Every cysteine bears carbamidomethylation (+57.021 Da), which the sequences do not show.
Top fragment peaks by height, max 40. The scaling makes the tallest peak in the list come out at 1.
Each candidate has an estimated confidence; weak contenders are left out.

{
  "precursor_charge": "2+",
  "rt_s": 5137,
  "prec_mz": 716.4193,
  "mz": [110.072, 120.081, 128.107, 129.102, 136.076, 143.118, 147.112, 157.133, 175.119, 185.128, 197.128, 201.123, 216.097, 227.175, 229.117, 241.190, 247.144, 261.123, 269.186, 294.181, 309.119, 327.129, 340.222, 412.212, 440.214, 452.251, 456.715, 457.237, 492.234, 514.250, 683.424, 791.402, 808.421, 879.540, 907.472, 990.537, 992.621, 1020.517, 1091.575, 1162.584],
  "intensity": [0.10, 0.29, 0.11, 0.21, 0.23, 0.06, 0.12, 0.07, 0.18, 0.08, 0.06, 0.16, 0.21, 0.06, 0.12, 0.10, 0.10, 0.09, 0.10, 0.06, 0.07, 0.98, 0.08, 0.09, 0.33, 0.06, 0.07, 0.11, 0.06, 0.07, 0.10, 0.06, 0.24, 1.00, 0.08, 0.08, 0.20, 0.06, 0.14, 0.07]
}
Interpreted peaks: 175.119 (y1); 683.424 (y6); 879.540 (y8); 992.621 (y9); 327.129 (b3); 440.214 (b4); 309.119 (b3-H2O); 197.128 (internal PV); 227.175 (internal IL); 294.181 (internal PVP)
Proposed peptides: {"[+26.0157]-DGQILPVPNVVVR": "very weak"}
Neutral mass: 1430.824 Da

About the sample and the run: Sample origin: Mus musculus. Recorded for this sample: strain: C57BL/6; material: jejunum enterocytes. The protease here was trypsin. Peptide fragmentation: HCD.